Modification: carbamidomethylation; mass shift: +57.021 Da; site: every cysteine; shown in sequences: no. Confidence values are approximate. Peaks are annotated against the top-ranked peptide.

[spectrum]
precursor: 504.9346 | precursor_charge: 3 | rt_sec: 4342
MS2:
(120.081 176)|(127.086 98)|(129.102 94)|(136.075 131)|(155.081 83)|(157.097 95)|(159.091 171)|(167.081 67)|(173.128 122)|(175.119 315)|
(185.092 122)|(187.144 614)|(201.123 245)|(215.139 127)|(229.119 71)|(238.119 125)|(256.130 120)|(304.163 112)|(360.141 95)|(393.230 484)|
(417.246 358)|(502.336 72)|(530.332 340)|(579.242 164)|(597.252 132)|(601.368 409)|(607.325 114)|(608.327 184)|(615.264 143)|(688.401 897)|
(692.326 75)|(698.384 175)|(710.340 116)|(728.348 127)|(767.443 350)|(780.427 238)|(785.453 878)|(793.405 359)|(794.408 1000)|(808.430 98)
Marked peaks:
mz,ion
127.086,a2
155.081,b2
157.097,int. PS-CO
167.081,int. PS-H2O
175.119,y1
185.092,int. PS
238.119,b3-H2O
256.130,b3
304.163,y2
360.141,int. TEE
393.230,y7^2
417.246,y3
530.332,y4
597.252,b6-H2O
601.368,y5
615.264,b6
688.401,y6
710.340,b7-H2O
728.348,b7
767.443,y7-H2O
785.453,y7
Possible sequences:
  GPTTEEIPSALLER	high
Mods: none
Molecular formula: C65H109N17O24
Calculated monoisotopic mass: 1511.7831 Da
Mass error: -0.8 ppm
Share of listed intensity explained: 56%
Bonds covered: 10 of 13
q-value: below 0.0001
Observed mass: 1511.782 Da
Order taken from the database: G1-P2, T4-E6

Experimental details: This one is from Toxoplasma gondii ME49. Digest: trypsin. Instrument used: Orbitrap Eclipse.